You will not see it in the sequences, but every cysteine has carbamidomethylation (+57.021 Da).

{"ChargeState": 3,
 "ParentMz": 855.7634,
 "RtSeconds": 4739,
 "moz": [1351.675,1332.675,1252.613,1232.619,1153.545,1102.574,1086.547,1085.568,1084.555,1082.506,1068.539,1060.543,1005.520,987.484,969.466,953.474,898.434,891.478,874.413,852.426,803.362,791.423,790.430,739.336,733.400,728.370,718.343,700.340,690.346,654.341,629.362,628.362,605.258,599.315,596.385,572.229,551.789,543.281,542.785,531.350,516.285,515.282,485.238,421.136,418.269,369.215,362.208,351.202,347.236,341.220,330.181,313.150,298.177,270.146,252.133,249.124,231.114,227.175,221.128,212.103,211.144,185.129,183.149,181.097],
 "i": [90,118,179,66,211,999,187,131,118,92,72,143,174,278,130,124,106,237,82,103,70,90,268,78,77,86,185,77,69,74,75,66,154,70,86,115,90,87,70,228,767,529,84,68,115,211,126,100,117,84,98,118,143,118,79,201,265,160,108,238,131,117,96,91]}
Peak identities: 347.236 -> y3 +SLK | 418.269 -> y4 +A | 531.350 -> y5 +L | 733.400 -> y7 +SD | 790.430 -> y8 +G | 891.478 -> y9 +T | 1005.520 -> y10 +N | 1102.574 -> y11 +P | 551.789 -> y11 2+ | 1332.675 -> y13 +TE | 185.129 -> b2 +IA | 605.258 -> b6 | 718.343 -> b7 +L | 987.484 -> b10 +PTA | 1086.547 -> b11 +V | 628.362 -> y6-H2O | 629.362 -> y6-NH3 | 1084.555 -> y11-H2O | 542.785 -> y11-H2O 2+ | 543.281 -> y11-NH3 2+ | 654.341 -> b7-CH4SO | 700.340 -> b7-H2O | 898.434 -> b9-H2O | 969.466 -> b10-H2O | 1068.539 -> b11-H2O | 690.346 -> a7 | 183.149 -> internal-LP-CO | 211.144 -> internal-LP | 212.103 -> internal-PN | 221.128 -> internal-FT-CO | 231.114 -> internal-FT-H2O | 249.124 -> internal-FT | 252.133 -> internal-PTA-H2O | 270.146 -> internal-PTA | 313.150 -> internal-PNT | 369.215 -> internal-PTAV | 421.136 -> internal-SGEM[+15.9949] | 516.285 -> internal-PTAVF | 572.229 -> internal-PNTGSD
Leading candidate: IASGEM[+15.9949]LPTAVFTEPNTGSDLASLK
Assignment confidence: firm
Elemental formula: C111H181N27O40S
Theoretical neutral mass: 2564.2680 Da
Share of listed intensity explained: 69%
Bonds covered: 14 of 24
Neutral mass: 2564.268 Da
Order not shown by the fragments: I1-A2, S3-M6, P8-A10, T13-E14, S19-D20, S23-K25

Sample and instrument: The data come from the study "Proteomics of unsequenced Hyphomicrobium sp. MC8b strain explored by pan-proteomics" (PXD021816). organism=Hyphomicrobium sp. MC8b. Sample conditions: strain: MC8b; material: cells; medium: mineral minimal medium; time: exponential phase; genome: PRJEB40967. The digest was prepared with trypsin. Instrument of acquisition: Q Exactive HF.